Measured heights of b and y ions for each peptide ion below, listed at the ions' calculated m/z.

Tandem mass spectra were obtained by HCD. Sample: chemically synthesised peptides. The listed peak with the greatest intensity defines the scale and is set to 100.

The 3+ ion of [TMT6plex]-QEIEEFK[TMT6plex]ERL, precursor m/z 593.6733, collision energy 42
120.081	25	imm. F
132.102	4	y1
288.203	30	y2
358.229	48	b1
387.755	2	y4(2+)
417.246	8	y3
461.290	20	y5(2+)
487.271	100	b2
525.811	15	y6(2+)
590.332	16	y7(2+)
600.355	39	b3
646.874	14	y8(2+)
681.887	20	b7(2+)
711.396	13	y9(2+)
729.398	40	b4
746.408	27	b8(2+)
774.503	3	y4
858.441	27	b5
921.572	5	y5
1005.509	10	b6
1050.615	4	y6
1179.657	9	y7
1292.741	4	y8
1421.784	6	y9

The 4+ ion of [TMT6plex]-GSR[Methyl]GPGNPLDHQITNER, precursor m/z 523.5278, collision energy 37
175.119	17	y1
272.674	2	b3(2+)
287.192	3	b1
304.162	2	y2
374.224	5	b2
378.222	3	b6(2+)
418.204	5	y3
435.243	52	b7(2+)
444.572	14	b11(3+)
449.230	11	y7(2+)
483.770	5	b8(2+)
487.258	15	b12(3+)
519.252	29	y4
524.953	2	b13(3+)
540.312	8	b9(2+)
597.825	100	b10(2+)
611.812	2	y10(2+)
632.336	38	y5
639.664	6	b16(3+)
666.354	19	b11(2+)
730.384	4	b12(2+)
760.395	18	y6
897.454	1	y7
1012.481	2	y8
1194.643	2	b10

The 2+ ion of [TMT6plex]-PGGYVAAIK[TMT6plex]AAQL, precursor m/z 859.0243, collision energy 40
132.102	8	y1
384.244	14	b2
441.266	31	b3
604.329	76	b4
658.411	65	b9(2+)
693.929	51	b10(2+)
703.398	53	b5
729.448	29	b11(2+)
759.493	35	y5
774.435	67	b6
793.477	18	b12(2+)
845.472	100	b7
872.577	12	y6
943.614	18	y7
958.556	41	b8
1014.651	20	y8

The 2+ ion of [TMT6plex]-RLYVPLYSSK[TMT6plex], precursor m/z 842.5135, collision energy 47
376.276	43	y1
386.271	100	b1
429.774	8	b5(2+)
463.308	29	y2
499.355	19	b2
550.340	28	y3
662.419	32	b3
713.403	17	y4
761.487	12	b4
826.487	7	y5
923.540	26	y6
971.624	3	b6
1022.608	2	y7

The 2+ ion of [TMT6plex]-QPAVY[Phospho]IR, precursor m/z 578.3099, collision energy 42
175.119	66	y1
288.203	9	y2
358.229	96	b1
399.699	2	y6(2+)
455.282	5	b2
526.319	30	b3
531.233	8	y3
625.387	37	b4
630.301	8	y4
701.338	12	y5
798.391	100	y6
868.417	11	b5